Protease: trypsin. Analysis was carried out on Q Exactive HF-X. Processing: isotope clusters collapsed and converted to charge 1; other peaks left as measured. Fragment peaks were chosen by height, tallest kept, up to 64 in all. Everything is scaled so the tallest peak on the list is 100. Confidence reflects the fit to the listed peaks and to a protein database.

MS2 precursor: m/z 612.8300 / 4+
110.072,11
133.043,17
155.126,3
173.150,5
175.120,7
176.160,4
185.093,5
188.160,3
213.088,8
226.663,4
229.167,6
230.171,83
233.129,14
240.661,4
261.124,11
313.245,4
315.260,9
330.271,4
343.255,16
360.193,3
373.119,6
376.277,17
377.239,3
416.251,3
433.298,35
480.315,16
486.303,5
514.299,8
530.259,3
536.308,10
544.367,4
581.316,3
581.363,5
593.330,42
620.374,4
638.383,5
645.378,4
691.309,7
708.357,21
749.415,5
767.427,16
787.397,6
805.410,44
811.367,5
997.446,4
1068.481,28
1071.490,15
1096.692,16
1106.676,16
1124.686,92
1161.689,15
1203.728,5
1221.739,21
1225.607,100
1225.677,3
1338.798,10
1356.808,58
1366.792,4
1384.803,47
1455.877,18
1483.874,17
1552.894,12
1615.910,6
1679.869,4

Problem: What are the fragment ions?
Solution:
m/z 376.277: y1 +K[+229.1629]
m/z 433.298: y2 +G
m/z 593.330: y3 +C[+57.0215]
m/z 708.357: y4 +D
m/z 805.410: y5 +P
m/z 343.255: b1 +[+229.1629]-I
m/z 480.315: b2 +H
m/z 240.661: b2(2+)
m/z 581.363: b3 +T
m/z 638.383: b4 +G
m/z 767.427: b5 +E
m/z 1124.686: b6 +K[+229.1629]
m/z 1221.739: b7 +P
m/z 1384.803: b8 +Y
m/z 1483.874: b9 +V
m/z 787.397: y5-H2O
m/z 620.374: b4-H2O
m/z 749.415: b5-H2O
m/z 1106.676: b6-H2O
m/z 1203.728: b7-H2O
m/z 1366.792: b8-H2O
m/z 315.260: a1
m/z 1096.692: a6
m/z 1356.808: a8
m/z 1455.877: a9
m/z 185.093: int PD-CO
m/z 213.088: int PD
m/z 233.129: int PY-CO
m/z 261.124: int PY
m/z 360.193: int PYV
m/z 373.119: int C[+57.0215]PD
m/z 645.378: int TGEK[+229.1629]
m/z 110.072: H immonium
m/z 133.043: C(cam) immonium
m/z 230.171: cleaved tag

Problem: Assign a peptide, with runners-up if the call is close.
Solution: {"[+229.1629]-IHTGEK[+229.1629]PYVC[+57.0215]PDC[+57.0215]GK[+229.1629]": 0.99}